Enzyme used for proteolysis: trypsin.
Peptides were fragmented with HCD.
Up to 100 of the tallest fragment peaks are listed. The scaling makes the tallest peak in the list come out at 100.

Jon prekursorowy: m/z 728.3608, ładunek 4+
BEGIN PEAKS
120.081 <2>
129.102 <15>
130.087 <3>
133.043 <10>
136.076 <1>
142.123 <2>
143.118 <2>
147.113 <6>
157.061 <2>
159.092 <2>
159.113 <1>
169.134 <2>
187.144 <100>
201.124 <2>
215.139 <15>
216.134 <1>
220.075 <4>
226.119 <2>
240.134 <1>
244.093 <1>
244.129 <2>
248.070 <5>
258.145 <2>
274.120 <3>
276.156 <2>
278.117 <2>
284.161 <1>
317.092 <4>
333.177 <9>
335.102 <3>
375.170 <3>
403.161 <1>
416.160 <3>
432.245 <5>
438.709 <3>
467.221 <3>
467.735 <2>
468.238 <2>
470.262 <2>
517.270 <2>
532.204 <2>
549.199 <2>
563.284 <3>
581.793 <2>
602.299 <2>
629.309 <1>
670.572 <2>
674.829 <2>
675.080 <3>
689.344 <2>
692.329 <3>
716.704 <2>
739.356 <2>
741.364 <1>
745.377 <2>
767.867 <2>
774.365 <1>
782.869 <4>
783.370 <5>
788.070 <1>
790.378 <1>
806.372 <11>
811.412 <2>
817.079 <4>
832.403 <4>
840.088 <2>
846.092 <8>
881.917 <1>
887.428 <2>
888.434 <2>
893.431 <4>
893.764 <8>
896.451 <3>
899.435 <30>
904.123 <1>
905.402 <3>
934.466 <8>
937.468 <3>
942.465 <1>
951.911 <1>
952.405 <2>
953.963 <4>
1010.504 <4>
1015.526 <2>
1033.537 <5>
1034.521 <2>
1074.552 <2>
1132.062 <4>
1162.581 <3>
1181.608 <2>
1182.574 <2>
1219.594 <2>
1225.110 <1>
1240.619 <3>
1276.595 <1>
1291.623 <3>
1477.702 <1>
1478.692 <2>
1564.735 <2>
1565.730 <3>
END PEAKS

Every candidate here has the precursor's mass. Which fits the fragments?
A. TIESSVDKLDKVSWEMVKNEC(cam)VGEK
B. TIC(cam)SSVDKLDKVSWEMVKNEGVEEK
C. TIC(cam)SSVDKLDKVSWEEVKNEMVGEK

Candidate C: TIC(cam)SSVDKLDKVSWEEVKNEMVGEK. Matched b and y ions per candidate: 7 for A, 24 for B and 33 for C.

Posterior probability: 0.99
Peaks accounted for: a2 (187.144); y23^3+ (899.435); b2 (215.139); y1-18 (129.102); y7 (806.372); imm(C(cam)) (133.043); y3 (333.177); y22^3+ (846.092); y8 (934.466); y1 (147.113); y13^2+ 13C (783.370); y9 (1033.537); int C(cam)S (248.070); y4 (432.245); y14^2+ (832.403); int C(cam)SS-18 (317.092); y21^3+ (817.079); int C(cam)S-28 (220.075); y13^2+ (782.869); y19^2+ (1132.062); y17^2+ (1010.504); y16^2+ (953.963); int C(cam)SS (335.102); y15^2+ (896.451); y11 (1291.623); y13 13C (1565.730); y10 (1162.581); y1-17 (130.087); y5 (563.284); b3 (375.170); y23^4+ 13C (675.080); int IC(cam) (274.120); y6 (692.329); y13 (1564.735); int DK (244.129); y2 (276.156); imm(W) (159.092); y23^4+ (674.829); y10^2+ (581.793); y9^2+ (517.270); y18^3+ (716.704); y20^2+ (1181.608); y18^2+ (1074.552); y2-18 (258.145); y9-18 (1015.526); y8^2+ 13C (468.238); int SWEE (532.204); y8^2+ (467.735); y12^2+ (739.356); int NE (244.093); y13-17^2+ (774.365); y21^2+ (1225.110); y20^3+ (788.070); int DK-28 (216.134); int SWE (403.161); y12 (1477.702)